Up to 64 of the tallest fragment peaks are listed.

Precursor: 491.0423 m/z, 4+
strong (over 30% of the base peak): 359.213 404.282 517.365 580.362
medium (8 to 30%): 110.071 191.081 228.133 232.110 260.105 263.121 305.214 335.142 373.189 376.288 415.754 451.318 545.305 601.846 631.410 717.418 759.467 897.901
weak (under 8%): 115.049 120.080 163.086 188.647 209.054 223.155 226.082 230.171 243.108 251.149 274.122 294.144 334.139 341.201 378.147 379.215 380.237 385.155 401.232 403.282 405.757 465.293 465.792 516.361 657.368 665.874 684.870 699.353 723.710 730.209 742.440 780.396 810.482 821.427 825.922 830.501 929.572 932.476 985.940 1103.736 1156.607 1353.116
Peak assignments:
- 404.28: b(1)+
- 359.21: y(3)++
- 517.37: b(2)+
- 580.36: y(2)+
- 631.41: b(3)+
- 545.31: y(6)++
- 451.32: y(1)+
- 717.42: y(3)+
- 376.29: a(1)+
- 232.11: internal-C[+57.0215]V-CO
- 305.21: whole tag
- 110.07: imm(H)
- 601.85: y(7)++
- 260.11: internal-C[+57.0215]V
- 228.13: internal-LN
- 759.47: b(4)+
- 373.19: internal-LC[+57.0215]V
- 415.75: y(4)++
- 657.37: y(8)-NH3++
- 742.44: b(4)-NH3+
- 830.50: y(4)+
- 274.12: internal-LC[+57.0215]
- 665.87: y(8)++
- 223.16: internal-LH-CO
- 251.15: internal-LH
- 465.29: y(5)++
- 243.11: internal-NQ
- 929.57: y(5)+
Suggested sequence: [+304.2071]-VLNQLC[+57.0215]VLHEK[+304.2071]
Match confidence: firm
Modified residues: a TMTpro tag on the N-terminus, carbamidomethylation on C6 and a TMTpro tag on K11 | Molecular formula: C75[13C]14H151N19[15N]4O23S | Calculated monoisotopic mass: 1960.1425 Da | Precursor error: -1.2 ppm | Intensity explained: 73% | Bonds covered: 10 of 10 | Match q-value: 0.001 | Protein's organism: Homo sapiens

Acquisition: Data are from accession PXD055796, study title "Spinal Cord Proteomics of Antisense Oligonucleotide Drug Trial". Sample organism: Homo sapiens. The digest was prepared with trypsin. The spectra come from Orbitrap Astral, and fragmentation was by HCD.